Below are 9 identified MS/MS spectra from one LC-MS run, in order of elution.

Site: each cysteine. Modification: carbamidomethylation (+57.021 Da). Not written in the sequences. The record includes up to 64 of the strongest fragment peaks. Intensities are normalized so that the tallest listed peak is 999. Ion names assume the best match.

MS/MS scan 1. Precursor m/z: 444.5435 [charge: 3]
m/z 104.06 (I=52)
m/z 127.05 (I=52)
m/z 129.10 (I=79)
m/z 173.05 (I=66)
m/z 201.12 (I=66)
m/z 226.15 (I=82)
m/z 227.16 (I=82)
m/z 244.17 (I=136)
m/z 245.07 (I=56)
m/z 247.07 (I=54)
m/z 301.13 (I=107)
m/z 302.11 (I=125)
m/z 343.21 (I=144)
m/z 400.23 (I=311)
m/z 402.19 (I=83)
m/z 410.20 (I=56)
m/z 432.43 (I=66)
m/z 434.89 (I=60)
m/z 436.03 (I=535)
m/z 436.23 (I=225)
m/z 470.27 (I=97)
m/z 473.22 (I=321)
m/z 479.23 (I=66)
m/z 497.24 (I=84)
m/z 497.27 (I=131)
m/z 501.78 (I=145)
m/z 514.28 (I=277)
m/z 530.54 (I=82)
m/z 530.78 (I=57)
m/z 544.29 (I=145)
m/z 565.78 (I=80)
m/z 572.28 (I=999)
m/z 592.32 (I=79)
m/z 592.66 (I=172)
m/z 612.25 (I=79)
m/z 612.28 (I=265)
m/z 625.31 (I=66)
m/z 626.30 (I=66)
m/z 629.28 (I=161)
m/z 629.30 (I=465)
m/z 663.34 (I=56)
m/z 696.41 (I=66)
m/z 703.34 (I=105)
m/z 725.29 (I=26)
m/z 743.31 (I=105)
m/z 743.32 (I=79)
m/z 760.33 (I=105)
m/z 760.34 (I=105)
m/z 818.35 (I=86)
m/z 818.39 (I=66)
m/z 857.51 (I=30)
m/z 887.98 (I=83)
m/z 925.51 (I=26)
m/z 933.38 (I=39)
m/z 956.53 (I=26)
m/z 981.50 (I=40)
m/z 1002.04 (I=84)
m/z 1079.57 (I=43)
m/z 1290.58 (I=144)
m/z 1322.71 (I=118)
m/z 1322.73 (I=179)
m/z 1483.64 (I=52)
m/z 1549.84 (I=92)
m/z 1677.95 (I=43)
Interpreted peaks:
m/z 343.21: y3
m/z 400.23: y4
m/z 514.28: y5
m/z 629.30: y6
m/z 760.34: y7
m/z 301.13: b2
m/z 473.22: b4
m/z 572.28: b5
m/z 818.35: b7
m/z 612.28: y6-NH3
m/z 743.31: y7-NH3
m/z 544.29: a5
m/z 247.07: int MD
Top hit: HYTAVMDNGPAR [0.99]
Molecular formula: C56H86N18O18S | Bonds covered: 7 of 11

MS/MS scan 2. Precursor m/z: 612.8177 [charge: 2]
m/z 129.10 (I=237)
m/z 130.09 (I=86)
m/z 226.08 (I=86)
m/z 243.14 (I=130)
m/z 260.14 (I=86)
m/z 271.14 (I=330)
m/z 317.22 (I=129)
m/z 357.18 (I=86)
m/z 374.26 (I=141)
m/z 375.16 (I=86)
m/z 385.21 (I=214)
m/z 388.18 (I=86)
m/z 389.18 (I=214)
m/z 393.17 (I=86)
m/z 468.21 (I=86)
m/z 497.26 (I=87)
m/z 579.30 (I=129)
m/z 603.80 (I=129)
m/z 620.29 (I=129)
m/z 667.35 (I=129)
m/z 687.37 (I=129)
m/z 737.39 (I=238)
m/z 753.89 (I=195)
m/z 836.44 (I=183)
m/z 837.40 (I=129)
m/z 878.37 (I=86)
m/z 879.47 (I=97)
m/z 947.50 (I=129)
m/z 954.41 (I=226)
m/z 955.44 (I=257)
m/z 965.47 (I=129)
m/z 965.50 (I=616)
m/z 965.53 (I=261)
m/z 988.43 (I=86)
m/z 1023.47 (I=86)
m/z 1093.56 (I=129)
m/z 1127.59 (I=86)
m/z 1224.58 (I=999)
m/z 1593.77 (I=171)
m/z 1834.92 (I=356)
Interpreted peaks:
m/z 317.22: y3
m/z 737.39: y7
m/z 836.44: y8
m/z 965.50: y9
m/z 260.14: b2
m/z 389.18: b3
m/z 129.10: y1-H2O
m/z 947.50: y9-H2O
m/z 271.14: b5-H2O 2+
Top hit: MKEVAEGYLGK [0.90]
Molecular formula: C54H89N13O17S | Bonds covered: 4 of 10 | From protein: Heat shock protein 70 (HSP70, B1NI98) | Taxon: Fasciola hepatica

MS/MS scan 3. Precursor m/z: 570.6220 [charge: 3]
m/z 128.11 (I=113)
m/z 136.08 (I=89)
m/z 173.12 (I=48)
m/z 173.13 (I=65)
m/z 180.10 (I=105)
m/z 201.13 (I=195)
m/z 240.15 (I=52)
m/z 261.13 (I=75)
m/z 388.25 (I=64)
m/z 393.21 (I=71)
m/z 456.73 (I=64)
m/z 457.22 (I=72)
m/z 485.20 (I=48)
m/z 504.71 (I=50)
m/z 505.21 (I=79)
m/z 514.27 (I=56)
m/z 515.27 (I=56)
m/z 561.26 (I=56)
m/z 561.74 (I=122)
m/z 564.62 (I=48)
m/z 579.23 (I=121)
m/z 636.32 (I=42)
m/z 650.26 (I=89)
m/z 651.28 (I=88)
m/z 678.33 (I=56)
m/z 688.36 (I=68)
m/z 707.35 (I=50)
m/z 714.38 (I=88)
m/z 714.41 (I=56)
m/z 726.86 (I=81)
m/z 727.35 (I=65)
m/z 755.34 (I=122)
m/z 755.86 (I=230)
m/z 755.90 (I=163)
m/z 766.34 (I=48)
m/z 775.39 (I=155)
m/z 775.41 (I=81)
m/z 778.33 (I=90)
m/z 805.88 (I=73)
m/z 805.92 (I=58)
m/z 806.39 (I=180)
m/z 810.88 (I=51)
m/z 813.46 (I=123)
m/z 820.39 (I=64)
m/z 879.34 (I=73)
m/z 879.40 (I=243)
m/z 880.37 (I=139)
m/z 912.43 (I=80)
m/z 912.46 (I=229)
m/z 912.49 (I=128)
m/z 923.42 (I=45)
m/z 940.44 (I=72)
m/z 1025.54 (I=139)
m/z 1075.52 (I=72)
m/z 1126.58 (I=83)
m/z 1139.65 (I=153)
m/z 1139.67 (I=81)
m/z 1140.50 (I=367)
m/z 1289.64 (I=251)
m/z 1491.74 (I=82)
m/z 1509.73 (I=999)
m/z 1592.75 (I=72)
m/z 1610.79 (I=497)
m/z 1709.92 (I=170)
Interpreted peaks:
m/z 388.25: y4
m/z 688.36: y7
m/z 775.39: y8
m/z 912.46: y9
m/z 456.73: y9 2+
m/z 1025.54: y10
m/z 1126.58: y11
m/z 1289.64: y12
m/z 726.86: y13 2+
m/z 1509.73: y14
m/z 1610.79: y15
m/z 201.13: b2
m/z 636.32: y12-H2O 2+
m/z 1491.74: y14-H2O
m/z 1592.75: y15-H2O
m/z 564.62: prec-H2O 3+
m/z 485.20: int TGYY
m/z 136.08: immonium Y
Top hit: VTGYYTLHSGNEAGLK [0.99]
Molecular formula: C76H116N20O25 | Bonds covered: 10 of 15

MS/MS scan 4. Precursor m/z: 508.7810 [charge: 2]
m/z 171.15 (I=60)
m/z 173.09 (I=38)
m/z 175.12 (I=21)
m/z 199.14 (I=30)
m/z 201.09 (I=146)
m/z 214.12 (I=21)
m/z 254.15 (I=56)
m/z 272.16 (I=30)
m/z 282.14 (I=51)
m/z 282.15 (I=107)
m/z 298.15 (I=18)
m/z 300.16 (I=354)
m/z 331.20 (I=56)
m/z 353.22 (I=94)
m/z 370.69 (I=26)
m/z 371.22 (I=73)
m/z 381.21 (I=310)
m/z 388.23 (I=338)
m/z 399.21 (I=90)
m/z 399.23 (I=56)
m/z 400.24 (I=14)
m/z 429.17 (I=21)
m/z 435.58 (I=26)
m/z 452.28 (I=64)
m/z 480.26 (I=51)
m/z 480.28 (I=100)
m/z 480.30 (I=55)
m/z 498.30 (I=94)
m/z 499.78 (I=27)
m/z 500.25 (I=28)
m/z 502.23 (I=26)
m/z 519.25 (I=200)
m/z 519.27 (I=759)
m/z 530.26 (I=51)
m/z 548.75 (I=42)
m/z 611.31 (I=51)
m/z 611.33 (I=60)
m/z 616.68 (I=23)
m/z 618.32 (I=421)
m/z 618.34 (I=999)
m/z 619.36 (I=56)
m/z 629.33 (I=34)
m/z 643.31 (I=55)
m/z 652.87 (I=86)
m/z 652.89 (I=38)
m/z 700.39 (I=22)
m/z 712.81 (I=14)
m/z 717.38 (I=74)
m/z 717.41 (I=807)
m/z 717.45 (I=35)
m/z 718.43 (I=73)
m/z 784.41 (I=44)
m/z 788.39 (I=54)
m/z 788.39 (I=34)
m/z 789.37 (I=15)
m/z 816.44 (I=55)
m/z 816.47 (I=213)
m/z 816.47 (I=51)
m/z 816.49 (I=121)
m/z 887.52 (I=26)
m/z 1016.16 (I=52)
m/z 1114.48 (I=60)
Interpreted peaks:
m/z 175.12: y1
m/z 331.20: y3
m/z 388.23: y4
m/z 519.27: y5
m/z 618.34: y6
m/z 717.41: y7
m/z 816.47: y8
m/z 887.52: y9
m/z 201.09: b2
m/z 300.16: b3
m/z 399.23: b4
m/z 498.30: b5
m/z 629.33: b6
m/z 700.39: y7-NH3
m/z 282.15: b3-H2O
m/z 381.21: b4-H2O
m/z 480.28: b5-H2O
m/z 611.33: b6-H2O
m/z 173.09: a2
m/z 272.16: a3
m/z 499.78: prec-H2O 2+
Top hit: EAVVVMGGVR [0.99]
Molecular formula: C43H77N13O13S | Bonds covered: 8 of 9 | From protein: Leukotriene A-4 hydrolase (D915_007503, A0A4E0R355) | Taxon: Fasciola hepatica

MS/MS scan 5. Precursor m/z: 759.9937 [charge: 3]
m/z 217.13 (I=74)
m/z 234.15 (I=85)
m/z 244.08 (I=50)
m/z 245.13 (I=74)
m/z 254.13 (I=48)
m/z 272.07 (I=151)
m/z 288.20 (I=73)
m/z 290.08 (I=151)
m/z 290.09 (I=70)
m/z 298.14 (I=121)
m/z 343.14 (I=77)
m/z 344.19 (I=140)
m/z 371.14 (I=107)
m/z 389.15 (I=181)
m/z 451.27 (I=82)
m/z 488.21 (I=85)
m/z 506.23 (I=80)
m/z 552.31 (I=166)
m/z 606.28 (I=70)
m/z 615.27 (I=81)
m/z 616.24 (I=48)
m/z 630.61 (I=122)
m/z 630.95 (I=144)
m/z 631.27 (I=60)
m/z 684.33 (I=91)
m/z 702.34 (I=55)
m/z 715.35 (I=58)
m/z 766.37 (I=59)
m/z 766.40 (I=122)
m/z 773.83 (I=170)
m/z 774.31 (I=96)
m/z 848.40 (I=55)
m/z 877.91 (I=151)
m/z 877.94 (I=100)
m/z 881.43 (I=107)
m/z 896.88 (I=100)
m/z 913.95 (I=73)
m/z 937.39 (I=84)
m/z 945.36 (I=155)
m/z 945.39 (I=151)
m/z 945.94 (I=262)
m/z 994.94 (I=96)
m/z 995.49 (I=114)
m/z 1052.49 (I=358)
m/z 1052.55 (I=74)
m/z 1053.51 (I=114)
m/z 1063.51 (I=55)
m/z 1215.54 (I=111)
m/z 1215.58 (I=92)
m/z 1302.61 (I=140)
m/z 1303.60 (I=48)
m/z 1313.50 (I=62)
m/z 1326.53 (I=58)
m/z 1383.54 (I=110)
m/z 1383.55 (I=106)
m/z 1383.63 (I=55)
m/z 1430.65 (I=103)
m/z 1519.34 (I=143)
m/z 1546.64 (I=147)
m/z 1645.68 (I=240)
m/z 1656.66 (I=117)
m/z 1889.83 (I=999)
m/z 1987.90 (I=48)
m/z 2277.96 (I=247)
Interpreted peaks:
m/z 234.15: y2
m/z 1052.49: y9
m/z 1326.53: y12
m/z 1383.55: y13
m/z 1546.64: y14
m/z 773.83: y14 2+
m/z 1645.68: y15
m/z 896.88: y16 2+
m/z 1889.83: y17
m/z 630.61: y17 3+
m/z 994.94: y18 2+
m/z 290.08: b2
m/z 389.15: b3
m/z 272.07: b2-H2O
m/z 371.14: b3-H2O
m/z 615.27: b5-H2O
m/z 2277.96: prec
m/z 344.19: int VPF
Top hit: ECVPFVYGGCGGNDNRFDSK [0.90]
Molecular formula: C96H140N28O33S2 | Bonds covered: 9 of 19 | From protein: Kunitz (SPINT, A0A0U5GJT7) | Taxon: Fasciola hepatica

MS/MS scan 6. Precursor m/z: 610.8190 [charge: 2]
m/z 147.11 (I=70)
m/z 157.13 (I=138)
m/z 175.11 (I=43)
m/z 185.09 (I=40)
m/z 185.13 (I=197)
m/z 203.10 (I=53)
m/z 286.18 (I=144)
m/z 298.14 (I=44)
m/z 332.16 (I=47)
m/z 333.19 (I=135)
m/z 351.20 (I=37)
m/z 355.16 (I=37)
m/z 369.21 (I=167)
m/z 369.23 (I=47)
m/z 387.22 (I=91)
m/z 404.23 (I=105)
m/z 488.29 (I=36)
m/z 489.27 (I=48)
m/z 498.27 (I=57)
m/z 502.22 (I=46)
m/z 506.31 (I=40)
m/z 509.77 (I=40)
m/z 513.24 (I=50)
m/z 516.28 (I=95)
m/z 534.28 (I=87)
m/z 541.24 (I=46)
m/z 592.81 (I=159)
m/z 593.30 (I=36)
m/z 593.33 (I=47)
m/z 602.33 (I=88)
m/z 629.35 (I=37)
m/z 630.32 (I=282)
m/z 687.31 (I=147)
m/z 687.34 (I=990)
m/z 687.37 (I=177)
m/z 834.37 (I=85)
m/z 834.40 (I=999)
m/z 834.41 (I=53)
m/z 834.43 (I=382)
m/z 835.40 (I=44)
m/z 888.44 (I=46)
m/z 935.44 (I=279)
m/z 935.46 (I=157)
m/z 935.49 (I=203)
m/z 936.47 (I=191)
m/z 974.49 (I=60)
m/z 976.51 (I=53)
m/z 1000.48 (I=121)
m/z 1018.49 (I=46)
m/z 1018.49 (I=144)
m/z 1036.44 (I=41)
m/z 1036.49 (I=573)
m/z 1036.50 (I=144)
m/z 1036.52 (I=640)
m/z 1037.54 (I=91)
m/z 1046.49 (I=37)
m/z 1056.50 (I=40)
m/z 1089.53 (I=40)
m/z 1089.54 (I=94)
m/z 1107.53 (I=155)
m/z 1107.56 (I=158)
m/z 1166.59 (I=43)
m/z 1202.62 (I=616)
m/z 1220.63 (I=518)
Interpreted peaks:
m/z 147.11: y1
m/z 333.19: y2
m/z 404.23: y3
m/z 630.32: y5
m/z 687.34: y6
m/z 834.41: y7
m/z 935.46: y8
m/z 1036.50: y9
m/z 1107.56: y10
m/z 185.13: b2
m/z 286.18: b3
m/z 387.22: b4
m/z 888.44: b9
m/z 1018.49: y9-H2O
m/z 1089.54: y10-H2O
m/z 369.21: b4-H2O
m/z 516.28: b5-H2O
m/z 1056.50: b10-H2O
m/z 157.13: a2
m/z 1220.63: prec
m/z 355.16: int GPEA
Top hit: LATTFGPEAWK [0.99]
Molecular formula: C58H85N13O16 | Bonds covered: 9 of 10 | From protein: Dipeptidyl peptidase 2 (D915_006213, A0A4E0RRJ1) | Taxon: Fasciola hepatica

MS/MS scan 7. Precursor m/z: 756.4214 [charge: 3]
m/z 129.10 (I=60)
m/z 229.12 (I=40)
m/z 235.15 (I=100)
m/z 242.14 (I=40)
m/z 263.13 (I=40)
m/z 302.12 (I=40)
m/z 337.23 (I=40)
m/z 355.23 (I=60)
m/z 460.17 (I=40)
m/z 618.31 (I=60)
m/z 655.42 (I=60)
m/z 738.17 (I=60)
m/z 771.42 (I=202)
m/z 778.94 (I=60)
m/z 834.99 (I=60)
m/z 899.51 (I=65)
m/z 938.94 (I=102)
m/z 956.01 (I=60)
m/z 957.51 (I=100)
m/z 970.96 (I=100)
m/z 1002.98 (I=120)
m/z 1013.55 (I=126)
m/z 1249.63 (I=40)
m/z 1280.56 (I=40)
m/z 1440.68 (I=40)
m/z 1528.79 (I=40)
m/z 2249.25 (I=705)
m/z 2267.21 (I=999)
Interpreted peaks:
m/z 771.42: y7
m/z 899.51: y8
m/z 834.99: y15 2+
m/z 1013.55: y18 2+
m/z 242.14: b2
m/z 355.23: b3
Top hit: QLLDEIEKGTQLKPTTPVEK [0.90]
Molecular formula: C100H171N25O34 | Bonds covered: 5 of 19 | From protein: Beta thymosin (D915_002042, A0A4E0RL21) | Taxon: Fasciola hepatica

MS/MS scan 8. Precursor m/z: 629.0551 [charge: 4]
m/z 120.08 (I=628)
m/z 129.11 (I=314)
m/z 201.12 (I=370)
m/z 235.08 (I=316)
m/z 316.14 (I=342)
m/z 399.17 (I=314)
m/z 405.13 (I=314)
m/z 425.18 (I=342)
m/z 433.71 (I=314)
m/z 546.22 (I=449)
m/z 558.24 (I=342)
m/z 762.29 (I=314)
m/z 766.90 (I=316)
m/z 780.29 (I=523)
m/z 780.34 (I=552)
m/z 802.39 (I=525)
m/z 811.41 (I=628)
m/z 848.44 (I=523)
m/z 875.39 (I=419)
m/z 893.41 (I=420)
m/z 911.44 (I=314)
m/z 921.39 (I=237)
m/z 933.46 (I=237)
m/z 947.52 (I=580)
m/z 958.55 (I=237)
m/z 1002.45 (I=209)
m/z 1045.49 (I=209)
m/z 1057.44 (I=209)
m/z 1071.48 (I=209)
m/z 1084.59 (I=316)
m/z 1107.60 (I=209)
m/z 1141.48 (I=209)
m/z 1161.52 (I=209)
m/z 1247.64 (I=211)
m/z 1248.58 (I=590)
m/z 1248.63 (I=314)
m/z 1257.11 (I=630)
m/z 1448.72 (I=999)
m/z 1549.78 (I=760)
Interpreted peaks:
m/z 947.52: y8
m/z 1084.59: y9
m/z 1247.64: y10
m/z 1448.72: y12
m/z 1549.78: y13
m/z 546.22: b4
m/z 893.41: b7
m/z 802.39: y14-NH3 2+
m/z 762.29: b6-H2O
m/z 875.39: b7-H2O
m/z 1161.52: b10-H2O
m/z 1257.11: prec 2+
m/z 120.08: immonium F
Top hit: FM[+15.9949]NHFSLATNSYHQLMDSLLK [0.90]
Molecular formula: C112H169N29O33S2 | Bonds covered: 7 of 20 | From protein: MHD domain-containing protein (D915_007722, A0A4E0R592) | Taxon: Fasciola hepatica

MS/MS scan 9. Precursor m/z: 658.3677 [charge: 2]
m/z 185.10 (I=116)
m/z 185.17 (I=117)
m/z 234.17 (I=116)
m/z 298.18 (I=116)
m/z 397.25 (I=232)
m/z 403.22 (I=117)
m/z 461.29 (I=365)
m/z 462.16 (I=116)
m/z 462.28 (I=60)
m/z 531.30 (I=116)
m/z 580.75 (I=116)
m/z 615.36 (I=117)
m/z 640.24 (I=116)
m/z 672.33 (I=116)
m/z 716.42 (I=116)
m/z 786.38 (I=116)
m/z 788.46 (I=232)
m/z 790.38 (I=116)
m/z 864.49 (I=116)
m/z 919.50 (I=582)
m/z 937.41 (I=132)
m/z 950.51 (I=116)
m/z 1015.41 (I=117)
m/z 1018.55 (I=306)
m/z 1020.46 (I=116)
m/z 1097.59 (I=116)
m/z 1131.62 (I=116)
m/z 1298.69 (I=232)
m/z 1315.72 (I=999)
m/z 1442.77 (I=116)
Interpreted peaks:
m/z 788.46: y7
m/z 919.50: y8
m/z 185.10: b2
m/z 298.18: b3
m/z 397.25: b4
Top hit: SPLVMDVLNISK [0.90]
Molecular formula: C58H102N14O18S | Bonds covered: 4 of 11 | From protein: Dynein heavy chain, cytoplasmic (D915_003777, A0A4E0RUC6) | Taxon: Fasciola hepatica

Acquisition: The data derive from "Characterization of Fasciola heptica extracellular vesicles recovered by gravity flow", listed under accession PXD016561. Sample origin: Fasciola hepatica. The study characterises the protein cargo of extracellular vesicles released in vitro by adult Fasciola hepatica and isolated by a gravity flow dialysis method, comparing it with vesicles from differential centrifugation, and tests their immunomodulatory effects on murine dendritic cells. The deposited data are a shotgun proteomics identification of the gravity-flow vesicles. Recorded for this sample: material: extracellular vesicles from excretory-secretory products; time: adult stage, 5 h culture; extract: gravity flow dialysis isolation. Protease for the digest: trypsin.